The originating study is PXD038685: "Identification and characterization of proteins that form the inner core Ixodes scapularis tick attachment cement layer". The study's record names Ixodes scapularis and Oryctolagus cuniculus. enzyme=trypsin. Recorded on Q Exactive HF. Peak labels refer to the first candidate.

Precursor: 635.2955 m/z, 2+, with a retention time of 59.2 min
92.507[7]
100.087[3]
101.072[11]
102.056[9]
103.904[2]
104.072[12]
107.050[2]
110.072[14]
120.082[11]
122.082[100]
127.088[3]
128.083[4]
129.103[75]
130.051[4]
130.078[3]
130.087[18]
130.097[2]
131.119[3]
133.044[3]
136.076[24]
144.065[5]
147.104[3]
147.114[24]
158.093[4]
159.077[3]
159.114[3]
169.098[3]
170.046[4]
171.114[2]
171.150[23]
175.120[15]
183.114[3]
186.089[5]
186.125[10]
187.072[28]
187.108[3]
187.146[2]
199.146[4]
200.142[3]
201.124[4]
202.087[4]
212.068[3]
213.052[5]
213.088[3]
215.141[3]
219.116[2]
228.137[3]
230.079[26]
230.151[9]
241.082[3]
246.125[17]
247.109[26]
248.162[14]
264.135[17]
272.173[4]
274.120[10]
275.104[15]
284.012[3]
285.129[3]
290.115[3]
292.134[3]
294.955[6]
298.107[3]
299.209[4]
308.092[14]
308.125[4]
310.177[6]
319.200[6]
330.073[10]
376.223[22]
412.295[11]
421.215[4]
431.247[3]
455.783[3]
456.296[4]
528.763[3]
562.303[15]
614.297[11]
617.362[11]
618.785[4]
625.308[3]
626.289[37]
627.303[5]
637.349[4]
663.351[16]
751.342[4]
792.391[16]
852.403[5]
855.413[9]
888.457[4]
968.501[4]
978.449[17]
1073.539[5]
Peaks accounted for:
147.11 y1
248.16 y2
319.20 y3
376.22 y4
562.30 y5
663.35 y6
792.39 y7
978.45 y9
292.13 b2
129.10 y1-H2O
130.09 y1-NH3
230.15 y2-H2O
274.12 b2-H2O
275.10 b2-NH3
101.07 a1
264.14 a2
626.29 precursor-H2O 2+
102.06 imm(E)
136.08 imm(Y)
Proposed sequence: QYGEETWGATK (very strong)
PTMs: none
Chemical formula: C56H80N14O20
Calculated monoisotopic mass: 1268.5673 Da
Mass error: +7.2 ppm
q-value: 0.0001
Precursor neutral mass: 1268.576 Da